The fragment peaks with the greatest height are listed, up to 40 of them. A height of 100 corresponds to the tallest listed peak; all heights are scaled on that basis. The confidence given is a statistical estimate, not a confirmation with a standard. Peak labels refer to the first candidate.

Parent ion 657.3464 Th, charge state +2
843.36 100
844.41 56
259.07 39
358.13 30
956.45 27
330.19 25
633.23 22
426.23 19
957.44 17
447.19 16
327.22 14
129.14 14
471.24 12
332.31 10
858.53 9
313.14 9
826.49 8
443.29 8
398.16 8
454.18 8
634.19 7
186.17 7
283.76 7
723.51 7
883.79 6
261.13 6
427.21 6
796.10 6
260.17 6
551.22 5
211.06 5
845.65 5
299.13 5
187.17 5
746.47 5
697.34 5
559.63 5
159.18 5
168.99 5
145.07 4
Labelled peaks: 843.36 = y7, 844.41 = y7 iso1, 259.07 = b3, 358.13 = b4, 956.45 = y8, 330.19 = a4, 633.23 = y5, 957.44 = y8 iso1, 447.19 = y4, 129.14 = y1-H2O, 471.24 = b5, 443.29 = a5, 454.18 = b5-NH3, 634.19 = y5 iso1, 551.22 = b6-NH3, 746.47 = y6, 159.18 = imm W, 145.07 = b2
Top candidate: SGNVLPLWGNEK
Estimated confidence: 99%
Mods: none
Chemical formula: C59H92N16O18
Theoretical neutral mass: 1312.6776 Da
Error: +0.5 ppm
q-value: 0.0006
Neutral mass: 1312.678 Da
Stretches of unproven order: S1-G2, G9-K12

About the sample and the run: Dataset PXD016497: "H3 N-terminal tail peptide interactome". Source species: Xenopus laevis. The study asks why the histone variant H3.3, and in particular its serine 31, is required for Xenopus gastrulation. Biotinylated H3.3 N-terminal tail peptides (wild type, S31A, phospho-mimic S31D) were used as baits in pull-downs from interphase or mitotic Xenopus egg extracts to identify proteins attracted or repelled by the S31 change. Sample details: material: egg extract; extract: biotinylated H3.3 N-terminal tail peptide pull-down, streptavidin beads. Digestion: trypsin. MS instrument: Orbitrap Fusion | fragmentation: HCD. Expect fragment mass errors of up to 0.5 m/z.